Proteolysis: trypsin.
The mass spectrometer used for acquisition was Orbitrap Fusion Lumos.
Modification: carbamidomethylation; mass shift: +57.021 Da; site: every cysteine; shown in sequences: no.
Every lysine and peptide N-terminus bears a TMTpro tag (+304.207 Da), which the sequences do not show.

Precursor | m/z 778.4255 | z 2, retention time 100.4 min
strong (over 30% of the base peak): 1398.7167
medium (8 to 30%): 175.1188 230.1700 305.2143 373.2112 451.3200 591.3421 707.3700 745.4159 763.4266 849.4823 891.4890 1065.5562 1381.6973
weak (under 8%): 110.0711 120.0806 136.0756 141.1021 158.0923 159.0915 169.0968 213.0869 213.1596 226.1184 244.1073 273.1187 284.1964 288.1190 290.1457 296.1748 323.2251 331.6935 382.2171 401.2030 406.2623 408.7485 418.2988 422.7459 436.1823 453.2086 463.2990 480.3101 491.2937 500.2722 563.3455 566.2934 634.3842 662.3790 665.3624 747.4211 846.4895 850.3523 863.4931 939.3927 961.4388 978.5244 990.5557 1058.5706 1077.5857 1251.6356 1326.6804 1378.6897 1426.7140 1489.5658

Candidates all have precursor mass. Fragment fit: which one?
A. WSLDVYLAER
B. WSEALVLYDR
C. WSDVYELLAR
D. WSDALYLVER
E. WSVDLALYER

It is B, WSEALVLYDR.

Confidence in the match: near certain, 99%
Fragment assignments: 136.0756 [immonium Y]; 158.0923 [y1-NH3]; 159.0915 [immonium W]; 175.1188 [y1]; 273.1187 [y2-NH3]; 284.1964 [internal ALV]; 288.1190 [internal SEA]; 290.1457 [y2]; 305.2143 [tag ion]; 401.2030 [internal SEAL]; 436.1823 [y3-NH3]; 453.2086 [y3]; 463.2990 [a1]; 491.2937 [b1]; 566.2934 [y4]; 665.3624 [y5]; 707.3700 [b3]; 849.4823 [y7]; 863.4931 [a5]; 891.4890 [b5]; 978.5244 [y8]; 990.5557 [b6]; 1065.5562 [y9]